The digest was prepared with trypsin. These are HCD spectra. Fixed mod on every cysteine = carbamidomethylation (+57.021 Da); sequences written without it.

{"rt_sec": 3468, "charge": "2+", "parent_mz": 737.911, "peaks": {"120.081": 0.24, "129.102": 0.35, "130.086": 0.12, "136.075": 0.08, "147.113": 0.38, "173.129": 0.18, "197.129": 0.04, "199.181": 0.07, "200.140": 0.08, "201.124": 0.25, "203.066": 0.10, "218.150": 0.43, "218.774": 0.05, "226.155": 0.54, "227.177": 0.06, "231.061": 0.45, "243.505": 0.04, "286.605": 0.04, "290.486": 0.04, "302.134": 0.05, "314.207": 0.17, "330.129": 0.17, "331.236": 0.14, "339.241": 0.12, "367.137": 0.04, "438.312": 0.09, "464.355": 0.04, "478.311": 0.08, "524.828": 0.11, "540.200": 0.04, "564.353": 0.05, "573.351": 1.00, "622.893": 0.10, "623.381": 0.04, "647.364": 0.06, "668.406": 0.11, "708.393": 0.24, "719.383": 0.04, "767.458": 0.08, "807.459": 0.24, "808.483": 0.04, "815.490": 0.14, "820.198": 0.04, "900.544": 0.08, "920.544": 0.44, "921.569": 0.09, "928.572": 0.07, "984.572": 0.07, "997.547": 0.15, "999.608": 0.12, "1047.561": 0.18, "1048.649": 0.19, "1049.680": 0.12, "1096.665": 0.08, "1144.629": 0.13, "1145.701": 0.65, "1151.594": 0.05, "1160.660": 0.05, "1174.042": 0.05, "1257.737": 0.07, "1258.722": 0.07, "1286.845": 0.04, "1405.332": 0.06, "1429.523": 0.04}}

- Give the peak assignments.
  imm. F at 120.081, y1-H2O at 129.102, y1-NH3 at 130.086, y1 at 147.113, int(VP) at 197.129, y2-H2O at 200.140, y2-NH3 at 201.124, a2 at 203.066, y2 at 218.150, int(PK) at 226.155, b2 at 231.061, a3 at 302.134, y3-NH3 at 314.207, b3 at 330.129, y3 at 331.236, int(PKL) at 339.241, y4 at 478.311, y9^2+ at 524.828, y10-H2O^2+ at 564.353, y10^2+ at 573.351, y11^2+ at 622.893, y6 at 708.393, y7 at 807.459, y8 at 920.544, y9 at 1048.649, y10 at 1145.701

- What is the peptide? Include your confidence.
  DDVPKLVTEFLAK
Match confidence: 0.99

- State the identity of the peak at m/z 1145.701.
  The peak at m/z 1145.701 is assigned to y10, which represents the last 10 residues (PKLVTEFLAK), charge 1+.

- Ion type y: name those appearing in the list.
  y1, y2, y3, y4, y6, y7, y8, y9, y10 and y11.

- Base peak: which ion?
  m/z 573.351 is labelled y10^2+, which refers to the last 10 residues (PKLVTEFLAK), charge 2+.

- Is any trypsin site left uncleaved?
  The number of missed sites is 1: after K5.